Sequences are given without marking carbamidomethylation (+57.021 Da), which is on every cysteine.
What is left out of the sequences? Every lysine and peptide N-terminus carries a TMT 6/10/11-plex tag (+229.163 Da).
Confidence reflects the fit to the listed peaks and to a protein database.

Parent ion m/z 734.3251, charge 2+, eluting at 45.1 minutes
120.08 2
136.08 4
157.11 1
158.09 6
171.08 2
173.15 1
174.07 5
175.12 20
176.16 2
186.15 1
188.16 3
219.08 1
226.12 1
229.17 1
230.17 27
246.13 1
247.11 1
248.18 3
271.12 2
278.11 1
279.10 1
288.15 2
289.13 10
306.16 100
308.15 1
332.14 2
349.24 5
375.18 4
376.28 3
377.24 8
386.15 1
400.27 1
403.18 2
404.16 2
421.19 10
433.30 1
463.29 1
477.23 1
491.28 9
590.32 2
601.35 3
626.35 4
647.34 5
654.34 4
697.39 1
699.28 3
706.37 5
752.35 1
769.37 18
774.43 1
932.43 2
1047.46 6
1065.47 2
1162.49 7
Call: FNYDYDN(+0.98)MR, probability 99%
Modified residues: deamidation on N7 | Formula: C62[13C]4H91N14[15N]O21S | Monoisotopic mass: 1466.6339 Da | Share of listed intensity explained: 81% | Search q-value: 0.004 | Stretches of unproven order: none
Ions assigned:
175.12  y1+
306.16  y2+
421.19  y3+
699.28  y5+
377.24  b1+
491.28  b2+
654.34  b3+
769.37  b4+
932.43  b5+
1047.46  b6+
1162.49  b7+
157.11  y1-H2O+
158.09  y1-NH3+
288.15  y2-H2O+
289.13  y2-NH3+
403.18  y3-H2O+
404.16  y3-NH3+
752.35  b4-NH3+
349.24  a1+
463.29  a2+
626.35  a3+
278.11  internal NY
279.10  internal YD
120.08  F immonium
136.08  Y immonium
230.17  whole tag

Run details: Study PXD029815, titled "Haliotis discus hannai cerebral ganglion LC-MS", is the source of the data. Organism(s): Haliotis discus hannai. Enzyme used for proteolysis: trypsin. The measurements used LTQ FT as the mass spectrometer and HCD for fragmentation.